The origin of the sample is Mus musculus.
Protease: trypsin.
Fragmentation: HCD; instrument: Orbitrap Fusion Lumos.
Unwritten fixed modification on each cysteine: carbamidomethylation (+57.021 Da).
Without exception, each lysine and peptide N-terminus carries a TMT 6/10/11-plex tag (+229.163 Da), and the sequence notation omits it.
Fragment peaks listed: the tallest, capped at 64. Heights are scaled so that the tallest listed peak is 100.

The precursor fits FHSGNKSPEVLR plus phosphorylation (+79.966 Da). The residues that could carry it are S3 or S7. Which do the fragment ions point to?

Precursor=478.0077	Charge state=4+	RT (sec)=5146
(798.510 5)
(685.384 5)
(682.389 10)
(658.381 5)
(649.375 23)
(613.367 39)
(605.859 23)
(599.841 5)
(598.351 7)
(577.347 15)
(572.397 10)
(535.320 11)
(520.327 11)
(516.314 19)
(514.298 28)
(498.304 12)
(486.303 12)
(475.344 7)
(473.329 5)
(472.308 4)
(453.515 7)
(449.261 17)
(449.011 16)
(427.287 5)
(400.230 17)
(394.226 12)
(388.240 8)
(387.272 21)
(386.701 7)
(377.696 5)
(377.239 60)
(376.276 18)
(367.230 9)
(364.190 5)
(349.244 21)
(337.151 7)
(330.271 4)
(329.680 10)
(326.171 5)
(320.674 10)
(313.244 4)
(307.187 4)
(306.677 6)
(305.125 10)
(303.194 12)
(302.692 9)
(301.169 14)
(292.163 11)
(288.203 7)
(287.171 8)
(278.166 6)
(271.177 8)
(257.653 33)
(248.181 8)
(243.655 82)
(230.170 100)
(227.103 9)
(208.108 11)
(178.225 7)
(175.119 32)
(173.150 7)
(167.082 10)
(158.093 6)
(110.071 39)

b3(2+) at 301.169, b4(2+) at 329.680 and b5(2+) at 386.701: consistent with S7, not with S3. The site is S7: FHSGNKS(ph)PEVLR.

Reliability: firm, 99%
Marked peaks:
230.170: tag ion
377.239: b1
110.071: H immonium
613.367: y5
257.653: b2(2+)
175.119: y1
514.298: b2
649.375: y10-H3PO4(2+)
605.859: y9-H3PO4(2+)
349.244: a1
387.272: y3
516.314: y4
577.347: y8-H3PO4(2+)
301.169: b3(2+)
498.304: y4-H2O
486.303: a2
520.327: y7-H3PO4(2+)
292.163: b3-H2O(2+)
329.680: b4(2+)
682.389: y6-H3PO4
320.674: b4-H2O(2+)
227.103: internal-PE
271.177: y2-NH3
288.203: y2
386.701: b5(2+)
453.515: precursor-H3PO4(4+)
158.093: y1-NH3
599.841: b7-H3PO4(2+)
377.696: b5-H2O(2+)
326.171: internal-PEV
307.187: y5(2+)
472.308: internal-NK